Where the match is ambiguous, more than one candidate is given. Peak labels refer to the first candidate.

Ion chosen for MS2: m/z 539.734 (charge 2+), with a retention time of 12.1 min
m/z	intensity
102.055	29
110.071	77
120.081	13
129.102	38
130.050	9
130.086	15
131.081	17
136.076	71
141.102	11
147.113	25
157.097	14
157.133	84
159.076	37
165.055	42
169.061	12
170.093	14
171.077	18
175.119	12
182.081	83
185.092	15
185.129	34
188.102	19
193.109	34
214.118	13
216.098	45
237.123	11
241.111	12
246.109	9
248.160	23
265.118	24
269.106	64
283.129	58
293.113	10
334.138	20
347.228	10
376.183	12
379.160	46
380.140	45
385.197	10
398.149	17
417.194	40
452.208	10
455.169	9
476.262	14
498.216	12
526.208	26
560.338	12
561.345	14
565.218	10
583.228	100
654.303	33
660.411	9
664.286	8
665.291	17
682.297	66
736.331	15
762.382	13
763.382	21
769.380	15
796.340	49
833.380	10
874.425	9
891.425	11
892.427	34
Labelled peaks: Imm-E (102.055), Imm-H (110.071), int. GV-CO (129.102), Imm-Y (136.076), int. GV (157.097), y1 (182.081), int. NT-CO (188.102), int. VN (214.118), int. NT (216.098), a2 (241.111), y2-H2O (265.118), b2 (269.106), y2 (283.129), y3-H2O (379.160), b3-H2O (380.140), b3 (398.149), b4 (455.169), a5 (498.216), b5 (526.208), b6-H2O (565.218), b6 (583.228), a7 (654.303), b7-H2O (664.286), b7 (682.297), b8 (796.340)
Proposed sequence: HMEGAGVNTY
Assignment confidence: 99%
Mods: none | Monoisotopic mass: 1077.4549 Da | Intensity explained: 57% | Cleavages seen: 8 of 9 | Measured neutral mass: 1077.453 Da | Peptide ends: one end was not made by the enzyme

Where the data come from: Organism(s): Arabidopsis thaliana. Sample details: material: anthers; time: flower stage 12-15; genotype: wild type; extract: anti-FLAG immunoprecipitation. Proteolysis: trypsin. Note that the data were acquired on LTQ with HCD fragmentation.